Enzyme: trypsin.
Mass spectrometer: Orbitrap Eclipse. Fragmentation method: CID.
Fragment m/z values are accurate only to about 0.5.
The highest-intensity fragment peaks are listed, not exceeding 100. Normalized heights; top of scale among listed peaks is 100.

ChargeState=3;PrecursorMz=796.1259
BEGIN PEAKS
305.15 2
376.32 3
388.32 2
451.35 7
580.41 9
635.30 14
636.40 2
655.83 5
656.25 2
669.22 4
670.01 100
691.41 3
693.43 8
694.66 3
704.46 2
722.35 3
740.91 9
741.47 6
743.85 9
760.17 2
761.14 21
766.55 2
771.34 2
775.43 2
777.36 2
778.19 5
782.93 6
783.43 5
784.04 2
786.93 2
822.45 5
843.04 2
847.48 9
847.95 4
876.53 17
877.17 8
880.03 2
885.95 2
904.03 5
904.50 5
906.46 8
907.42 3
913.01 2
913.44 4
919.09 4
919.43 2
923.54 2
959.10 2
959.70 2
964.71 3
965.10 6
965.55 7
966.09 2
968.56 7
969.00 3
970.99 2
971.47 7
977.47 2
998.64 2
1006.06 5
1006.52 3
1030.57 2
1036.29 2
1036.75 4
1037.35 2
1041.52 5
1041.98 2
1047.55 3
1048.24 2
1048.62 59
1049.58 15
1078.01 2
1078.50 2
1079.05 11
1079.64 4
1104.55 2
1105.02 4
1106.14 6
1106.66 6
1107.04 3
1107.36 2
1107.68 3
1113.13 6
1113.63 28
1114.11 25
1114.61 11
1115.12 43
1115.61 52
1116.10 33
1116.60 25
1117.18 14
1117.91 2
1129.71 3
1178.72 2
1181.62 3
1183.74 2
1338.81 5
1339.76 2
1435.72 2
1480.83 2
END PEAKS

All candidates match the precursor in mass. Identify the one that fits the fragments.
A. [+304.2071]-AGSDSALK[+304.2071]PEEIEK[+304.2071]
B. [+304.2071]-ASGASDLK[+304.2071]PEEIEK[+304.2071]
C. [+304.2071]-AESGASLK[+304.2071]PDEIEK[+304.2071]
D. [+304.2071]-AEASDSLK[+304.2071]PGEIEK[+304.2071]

(A)
How many b and y ions match? 21 for A, 17 for B, 10 for C and 14 for D.

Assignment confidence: secure
Interpreted peaks:
451.35: y1+ +K[+304.2071]
580.41: y2+ +E
693.43: y3+ +I
822.45: y4+ +E
1048.62: y6+ +PE
1480.83: y7+ +K[+304.2071]
740.91: y7++
876.53: y10++ +SAL
977.47: y12++ +SD
1006.06: y13++ +G
376.32: b1+ +[+304.2071]-A
635.30: b4+ +GSD
722.35: b5+ +S
906.46: b7+ +AL
1338.81: b8+ +K[+304.2071]
670.01: b8++
782.93: b10++ +PE
847.48: b11++ +E
904.03: b12++ +I
775.43: b6-H2O+
636.40: b4+ M+1
907.42: b7+ M+1
1049.58: y6+ M+1
1339.76: b8+ M+1